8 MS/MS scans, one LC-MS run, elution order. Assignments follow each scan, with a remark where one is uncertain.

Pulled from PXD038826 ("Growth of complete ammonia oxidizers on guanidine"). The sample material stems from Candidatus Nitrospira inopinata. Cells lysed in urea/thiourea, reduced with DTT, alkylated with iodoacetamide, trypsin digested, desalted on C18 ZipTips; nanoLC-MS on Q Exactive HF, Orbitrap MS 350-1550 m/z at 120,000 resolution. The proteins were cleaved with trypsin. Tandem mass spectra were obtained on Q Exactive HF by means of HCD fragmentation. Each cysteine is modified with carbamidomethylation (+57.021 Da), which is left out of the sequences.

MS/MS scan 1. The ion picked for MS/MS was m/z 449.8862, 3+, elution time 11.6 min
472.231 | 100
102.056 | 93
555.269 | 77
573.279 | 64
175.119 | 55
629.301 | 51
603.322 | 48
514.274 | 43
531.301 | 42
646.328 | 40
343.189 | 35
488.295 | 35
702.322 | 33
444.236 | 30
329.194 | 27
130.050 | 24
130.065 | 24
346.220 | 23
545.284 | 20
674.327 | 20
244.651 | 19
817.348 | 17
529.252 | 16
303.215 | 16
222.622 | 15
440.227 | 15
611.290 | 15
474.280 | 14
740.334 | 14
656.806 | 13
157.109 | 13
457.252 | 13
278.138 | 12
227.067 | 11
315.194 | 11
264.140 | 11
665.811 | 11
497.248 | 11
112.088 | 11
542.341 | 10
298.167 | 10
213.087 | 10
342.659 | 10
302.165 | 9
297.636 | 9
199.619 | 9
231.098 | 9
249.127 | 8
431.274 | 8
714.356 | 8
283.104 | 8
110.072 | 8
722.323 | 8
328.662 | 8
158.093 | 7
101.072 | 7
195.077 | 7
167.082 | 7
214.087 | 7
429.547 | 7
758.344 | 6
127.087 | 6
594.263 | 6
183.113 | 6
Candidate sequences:
* RWETEDGQK(carb)R - 0.90
Elemental formula: C55H86N20O20
Theoretical neutral mass: 1346.6327 Da
Mass error: +3.0 ppm
Intensity explained: 67%
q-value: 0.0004
From protein: Single-stranded DNA-binding protein (ssb, A0A0S4KPH7)
Protein's organism: Candidatus Nitrospira
Observed mass: 1346.637 Da
Annotation:
| m/z | ion |
|---|---|
| 101.072 | Imm-Q |
| 102.056 | Imm-E |
| 112.088 | Imm-R-17 |
| 157.109 | y(1)-18 |
| 158.093 | y(1)-17 |
| 175.119 | y(1) |
| 213.087 | internal ET-18 |
| 231.098 | internal ET |
| 278.138 | b(4)-18^2 |
| 315.194 | a(2) |
| 329.194 | y(2)-17 |
| 342.659 | b(5)-18^2 |
| 343.189 | b(2) |
| 346.220 | y(2) |
| 444.236 | a(3) |
| 457.252 | y(3)-17 |
| 472.231 | b(3) |
| 474.280 | y(3) |
| 514.274 | y(4)-17 |
| 531.301 | y(4) |
| 545.284 | a(4) |
| 555.269 | b(4)-18 |
| 573.279 | b(4) |
| 629.301 | y(5)-17 |
| 646.328 | y(5) |
| 674.327 | p^2 |
| 702.322 | b(5) |
| 758.344 | y(6)-17 |
| 817.348 | b(6) |

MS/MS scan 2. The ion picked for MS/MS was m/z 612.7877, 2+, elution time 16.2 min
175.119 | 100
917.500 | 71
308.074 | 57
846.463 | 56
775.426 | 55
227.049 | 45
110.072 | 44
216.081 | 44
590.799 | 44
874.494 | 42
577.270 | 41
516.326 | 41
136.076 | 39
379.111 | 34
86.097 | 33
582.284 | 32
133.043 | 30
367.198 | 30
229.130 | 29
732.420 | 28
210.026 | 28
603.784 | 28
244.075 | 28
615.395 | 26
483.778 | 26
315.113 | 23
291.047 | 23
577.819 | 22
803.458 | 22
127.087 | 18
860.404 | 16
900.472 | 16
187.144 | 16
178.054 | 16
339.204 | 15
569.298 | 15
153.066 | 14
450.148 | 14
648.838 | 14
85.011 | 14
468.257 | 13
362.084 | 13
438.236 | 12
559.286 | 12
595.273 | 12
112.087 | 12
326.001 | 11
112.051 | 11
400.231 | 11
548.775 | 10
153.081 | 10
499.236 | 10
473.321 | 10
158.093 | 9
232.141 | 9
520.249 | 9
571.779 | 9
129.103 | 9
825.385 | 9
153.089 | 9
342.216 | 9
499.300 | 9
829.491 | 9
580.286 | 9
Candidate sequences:
* CM(ox)AACVGK(carb)IR - 0.90
Elemental formula: C47H85N17O15S3
Theoretical neutral mass: 1223.5573 Da
Mass error: +2.9 ppm
Intensity explained: 42%
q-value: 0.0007
From protein: Nitrate oxidoreductase, beta subunit (nxrB, A0A0S4KR75)
Protein's organism: Candidatus Nitrospira
Observed mass: 1223.561 Da
Annotation:
| m/z | ion |
|---|---|
| 86.097 | Imm-L/I |
| 112.087 | Imm-R-17 |
| 133.043 | a(1) |
| 158.093 | y(1)-17 |
| 175.119 | y(1) |
| 244.075 | b(2)-64 |
| 308.074 | b(2) |
| 315.113 | b(3)-64 |
| 342.216 | internal GK(carb)I |
| 379.111 | b(3) |
| 450.148 | b(4) |
| 499.300 | y(4)-17 |
| 516.326 | y(4) |
| 603.784 | p-18^2 |
| 615.395 | y(5) |
| 775.426 | y(6) |
| 846.463 | y(7) |
| 900.472 | y(8)-17 |
| 917.500 | y(8) |

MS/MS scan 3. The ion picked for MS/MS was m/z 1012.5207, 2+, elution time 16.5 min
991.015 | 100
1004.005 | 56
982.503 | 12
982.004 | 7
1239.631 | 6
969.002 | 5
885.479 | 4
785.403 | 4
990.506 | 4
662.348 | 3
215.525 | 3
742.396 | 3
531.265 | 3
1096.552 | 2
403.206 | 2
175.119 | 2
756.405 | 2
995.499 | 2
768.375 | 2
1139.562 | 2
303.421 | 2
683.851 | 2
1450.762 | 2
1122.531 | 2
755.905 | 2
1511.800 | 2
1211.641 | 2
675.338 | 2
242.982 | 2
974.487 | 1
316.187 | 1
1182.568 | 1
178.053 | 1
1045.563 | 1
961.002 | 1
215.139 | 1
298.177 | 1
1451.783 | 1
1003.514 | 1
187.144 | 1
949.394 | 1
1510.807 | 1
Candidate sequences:
* TLTVNEARPQEPR(cit)QGGGGR - 0.35
* another sequence or form - 0.65
Observed mass: 2023.027 Da
Annotation:
| m/z | ion |
|---|---|
| 175.119 | y(1) |
| 187.144 | a(2) |
| 215.139 | b(2) |
| 298.177 | b(3)-18 |
| 316.187 | b(3) |
| 403.206 | y(5) |
| 531.265 | y(6) |
| 675.338 | y(13)-17^2 |
| 683.851 | y(13)^2 |
| 768.375 | y(8)-17 |
| 785.403 | y(8) |
| 885.479 | b(8) |
| 1003.514 | p-18^2 |
| 1004.005 | p-17^2 |
| 1122.531 | y(11)-17 |
| 1139.562 | y(11) |
| 1211.641 | a(11) |
| 1239.631 | b(11) |

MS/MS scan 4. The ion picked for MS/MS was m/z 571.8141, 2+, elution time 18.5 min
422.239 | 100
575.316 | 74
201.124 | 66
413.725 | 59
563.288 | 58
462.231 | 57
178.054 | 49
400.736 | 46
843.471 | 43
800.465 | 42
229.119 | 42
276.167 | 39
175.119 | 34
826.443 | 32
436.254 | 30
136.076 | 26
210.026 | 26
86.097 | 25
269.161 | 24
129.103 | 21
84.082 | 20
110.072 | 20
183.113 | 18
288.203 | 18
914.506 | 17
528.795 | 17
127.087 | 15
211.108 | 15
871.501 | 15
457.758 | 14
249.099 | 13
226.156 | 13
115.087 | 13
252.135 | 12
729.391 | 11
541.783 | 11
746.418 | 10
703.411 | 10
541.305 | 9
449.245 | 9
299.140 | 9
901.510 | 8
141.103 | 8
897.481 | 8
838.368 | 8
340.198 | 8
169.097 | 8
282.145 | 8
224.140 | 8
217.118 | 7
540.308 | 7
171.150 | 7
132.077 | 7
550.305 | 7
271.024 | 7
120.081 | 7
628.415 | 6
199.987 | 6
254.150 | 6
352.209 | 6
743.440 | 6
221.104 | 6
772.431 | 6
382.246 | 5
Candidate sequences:
* EVAPK(carb)IGETR - 0.90
Elemental formula: C48H83N15O17
Theoretical neutral mass: 1141.6091 Da
Mass error: +3.9 ppm
Intensity explained: 54%
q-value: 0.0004
From protein: TldD/PmbA family protein (NITINOP_0809, A0A0S4KRE1)
Protein's organism: Candidatus Nitrospira
Observed mass: 1141.614 Da
Annotation:
| m/z | ion |
|---|---|
| 86.097 | Imm-L/I |
| 141.103 | internal AP-28 |
| 169.097 | internal AP |
| 175.119 | y(1) |
| 201.124 | a(2) |
| 211.108 | b(2)-18 |
| 229.119 | b(2) |
| 269.161 | internal PK(carb) |
| 276.167 | y(2) |
| 282.145 | b(3)-18 |
| 340.198 | internal APK(carb) |
| 382.246 | internal PK(carb)I |
| 413.725 | y(7)-17^2 |
| 422.239 | y(7)^2 |
| 449.245 | y(8)-17^2 |
| 457.758 | y(8)^2 |
| 462.231 | y(4) |
| 550.305 | b(5)-18 |
| 575.316 | y(5) |
| 729.391 | y(6)-17 |
| 746.418 | y(6) |
| 826.443 | y(7)-17 |
| 843.471 | y(7) |
| 897.481 | y(8)-17 |
| 914.506 | y(8) |

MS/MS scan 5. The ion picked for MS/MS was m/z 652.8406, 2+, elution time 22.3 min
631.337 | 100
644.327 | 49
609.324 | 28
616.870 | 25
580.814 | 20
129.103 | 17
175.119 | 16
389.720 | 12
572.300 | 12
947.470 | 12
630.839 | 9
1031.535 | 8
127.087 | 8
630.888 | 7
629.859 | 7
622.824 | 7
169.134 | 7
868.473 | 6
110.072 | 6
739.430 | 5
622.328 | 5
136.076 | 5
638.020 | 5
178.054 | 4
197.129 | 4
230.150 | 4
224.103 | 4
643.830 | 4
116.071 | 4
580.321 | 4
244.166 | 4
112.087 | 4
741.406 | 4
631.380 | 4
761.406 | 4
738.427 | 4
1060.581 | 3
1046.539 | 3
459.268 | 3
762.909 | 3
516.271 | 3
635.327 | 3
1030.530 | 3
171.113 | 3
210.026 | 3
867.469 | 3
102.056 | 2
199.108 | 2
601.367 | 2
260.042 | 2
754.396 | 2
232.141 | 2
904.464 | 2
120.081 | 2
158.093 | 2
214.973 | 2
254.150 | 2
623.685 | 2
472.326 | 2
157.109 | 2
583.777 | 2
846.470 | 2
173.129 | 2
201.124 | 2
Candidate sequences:
* (carb)-TPVGEYRVQGR - 0.90
Elemental formula: C55H89N19O18
Theoretical neutral mass: 1303.6633 Da
Mass error: +2.6 ppm
Intensity explained: 32%
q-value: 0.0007
From protein: DNA gyrase subunit A (gyrA, A0A0S4KRK0)
Protein's organism: Candidatus Nitrospira
Observed mass: 1303.667 Da
Annotation:
| m/z | ion |
|---|---|
| 102.056 | Imm-E |
| 112.087 | Imm-R-17 |
| 136.076 | Imm-Y |
| 157.109 | y(1)-18 |
| 158.093 | y(1)-17 |
| 175.119 | y(1) |
| 224.103 | b(2)-18 |
| 232.141 | y(2) |
| 254.150 | internal PVG |
| 389.720 | y(6)^2 |
| 459.268 | y(4) |
| 572.300 | y(10)-17^2 |
| 580.814 | y(10)^2 |
| 643.830 | p-18^2 |
| 644.327 | p-17^2 |
| 761.406 | y(6)-17 |
| 947.470 | y(8)-17 |
| 1046.539 | y(9)-17 |

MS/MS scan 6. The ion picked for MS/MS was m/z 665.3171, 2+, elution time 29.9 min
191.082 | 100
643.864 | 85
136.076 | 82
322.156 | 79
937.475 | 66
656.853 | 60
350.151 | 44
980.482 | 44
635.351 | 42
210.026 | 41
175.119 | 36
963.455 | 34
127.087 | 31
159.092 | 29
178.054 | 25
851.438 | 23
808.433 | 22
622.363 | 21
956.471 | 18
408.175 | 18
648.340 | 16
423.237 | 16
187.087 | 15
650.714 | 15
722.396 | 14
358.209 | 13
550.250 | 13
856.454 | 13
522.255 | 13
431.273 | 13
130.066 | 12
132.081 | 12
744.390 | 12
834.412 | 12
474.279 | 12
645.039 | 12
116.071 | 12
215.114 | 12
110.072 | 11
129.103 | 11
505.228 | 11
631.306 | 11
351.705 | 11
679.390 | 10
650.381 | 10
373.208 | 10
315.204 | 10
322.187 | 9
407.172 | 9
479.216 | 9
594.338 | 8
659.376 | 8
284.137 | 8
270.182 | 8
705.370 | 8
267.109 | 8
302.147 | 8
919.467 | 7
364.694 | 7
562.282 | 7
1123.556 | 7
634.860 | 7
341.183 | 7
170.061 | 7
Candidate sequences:
* YWEEQK(carb)TFR - 0.90
Elemental formula: C61H84N16O18
Theoretical neutral mass: 1328.6150 Da
Mass error: +3.5 ppm
Intensity explained: 32%
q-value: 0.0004
From protein: Leucine--tRNA ligase (leuS, A0A0S4KVH2)
Protein's organism: Candidatus Nitrospira
Observed mass: 1328.620 Da
Annotation:
| m/z | ion |
|---|---|
| 136.076 | Imm-Y |
| 159.092 | Imm-W |
| 175.119 | y(1) |
| 322.156 | a(2) |
| 322.187 | y(2) |
| 350.151 | b(2) |
| 423.237 | y(3) |
| 594.338 | y(4) |
| 705.370 | y(5)-17 |
| 722.396 | y(5) |
| 834.412 | y(6)-17 |
| 851.438 | y(6) |
| 963.455 | y(7)-17 |
| 980.482 | y(7) |

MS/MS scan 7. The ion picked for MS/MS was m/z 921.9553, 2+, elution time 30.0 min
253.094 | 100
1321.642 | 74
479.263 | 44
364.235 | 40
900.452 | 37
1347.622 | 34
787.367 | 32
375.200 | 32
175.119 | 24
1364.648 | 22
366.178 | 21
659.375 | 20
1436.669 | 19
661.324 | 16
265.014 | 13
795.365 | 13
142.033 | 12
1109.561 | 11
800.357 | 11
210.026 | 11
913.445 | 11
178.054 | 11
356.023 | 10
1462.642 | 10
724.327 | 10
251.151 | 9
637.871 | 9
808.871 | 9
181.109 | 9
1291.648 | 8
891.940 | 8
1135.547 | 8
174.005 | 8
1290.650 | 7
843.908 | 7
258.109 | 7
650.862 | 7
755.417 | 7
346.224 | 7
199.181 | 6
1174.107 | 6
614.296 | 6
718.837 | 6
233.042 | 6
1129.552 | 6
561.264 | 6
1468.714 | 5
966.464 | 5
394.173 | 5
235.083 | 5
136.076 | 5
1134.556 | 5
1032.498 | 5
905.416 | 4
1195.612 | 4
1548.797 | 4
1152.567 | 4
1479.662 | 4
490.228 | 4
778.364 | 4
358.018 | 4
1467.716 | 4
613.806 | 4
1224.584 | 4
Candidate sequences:
* ILHDPDSVK(carb)AYADAER - 0.90
Elemental formula: C79H123N23O28
Theoretical neutral mass: 1841.8908 Da
Mass error: +2.9 ppm
Intensity explained: 40%
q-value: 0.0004
From protein: Uncharacterized protein (NITINOP_1407, A0A0S4KTB7)
Protein's organism: Candidatus Nitrospira
Observed mass: 1841.896 Da
Annotation:
| m/z | ion |
|---|---|
| 136.076 | Imm-Y |
| 175.119 | y(1) |
| 199.181 | a(2) |
| 258.109 | internal ADA |
| 346.224 | b(3)-18 |
| 364.235 | b(3) |
| 366.178 | internal LHD |
| 375.200 | y(3) |
| 479.263 | b(4) |
| 490.228 | y(4) |
| 561.264 | y(5) |
| 724.327 | y(6) |
| 795.365 | y(7) |
| 800.357 | y(14)-17^2 |
| 808.871 | y(14)^2 |
| 913.445 | p-17^2 |
| 966.464 | y(8) |
| 1134.556 | y(10)-18 |
| 1135.547 | y(10)-17 |
| 1152.567 | y(10) |
| 1347.622 | y(12)-17 |
| 1364.648 | y(12) |
| 1462.642 | y(13)-17 |
| 1468.714 | b(13) |
| 1479.662 | y(13) |

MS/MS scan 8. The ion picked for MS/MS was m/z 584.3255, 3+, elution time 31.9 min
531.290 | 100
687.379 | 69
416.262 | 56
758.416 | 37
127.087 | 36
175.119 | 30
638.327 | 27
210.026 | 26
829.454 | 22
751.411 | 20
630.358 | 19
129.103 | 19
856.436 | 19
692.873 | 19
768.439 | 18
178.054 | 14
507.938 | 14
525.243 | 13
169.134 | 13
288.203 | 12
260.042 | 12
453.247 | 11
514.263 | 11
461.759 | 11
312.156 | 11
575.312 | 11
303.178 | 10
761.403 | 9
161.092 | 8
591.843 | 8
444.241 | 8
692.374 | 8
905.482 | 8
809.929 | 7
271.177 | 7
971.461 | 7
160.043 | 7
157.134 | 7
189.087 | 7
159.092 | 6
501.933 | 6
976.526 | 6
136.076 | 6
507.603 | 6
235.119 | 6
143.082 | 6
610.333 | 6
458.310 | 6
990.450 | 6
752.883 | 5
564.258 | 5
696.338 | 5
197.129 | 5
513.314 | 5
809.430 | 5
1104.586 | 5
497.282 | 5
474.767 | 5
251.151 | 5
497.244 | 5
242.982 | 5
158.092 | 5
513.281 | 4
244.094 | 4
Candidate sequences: none found
Observed mass: 1749.955 Da